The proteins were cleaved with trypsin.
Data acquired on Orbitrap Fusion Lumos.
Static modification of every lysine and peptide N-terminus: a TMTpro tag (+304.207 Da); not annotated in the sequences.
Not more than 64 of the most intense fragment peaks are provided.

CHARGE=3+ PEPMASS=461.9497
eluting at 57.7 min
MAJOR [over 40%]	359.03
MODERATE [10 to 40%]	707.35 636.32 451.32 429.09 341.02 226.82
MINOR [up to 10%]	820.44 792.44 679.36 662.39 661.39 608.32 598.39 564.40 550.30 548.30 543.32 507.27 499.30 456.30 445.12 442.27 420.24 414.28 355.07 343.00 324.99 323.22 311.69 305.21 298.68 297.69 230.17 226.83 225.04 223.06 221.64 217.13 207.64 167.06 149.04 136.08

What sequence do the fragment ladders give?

The 3+ precursor at m/z 461.9497 corresponds to a neutral mass of 1382.827 Da.

b ions in order from the N-terminus, measured from a proton (1.007):
b1 420.24: +419.23 = D with the terminal +304.21
b2 507.27: +87.03 = S
b3 636.32: +129.05 = E
b4 707.35: +71.03 = A
b5 820.44: +113.09 = L/I
Between the last b ion and the whole peptide (MH+ - H2O): 545.38 = a gap that may be K(+304.21) + L/I (this step gives no order)

These singly charged ions give only part of the sequence: DSEAL[gap 545.38]. L = Leu or Ile.

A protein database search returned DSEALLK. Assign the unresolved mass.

The gap of 545.38 is LK[+304.2071], calculated 545.386.
Whole peptide: calculated 1382.827 Da, measured 1382.827.

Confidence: 0.99
Peak labels: 451.32 -> y1 | 707.35 -> b4 | 636.32 -> b3 | 564.40 -> y2 | 820.44 -> b5 | 679.36 -> a4 | 305.21 -> intact tag | 608.32 -> a3 | 792.44 -> a5 | 507.27 -> b2 | 420.24 -> b1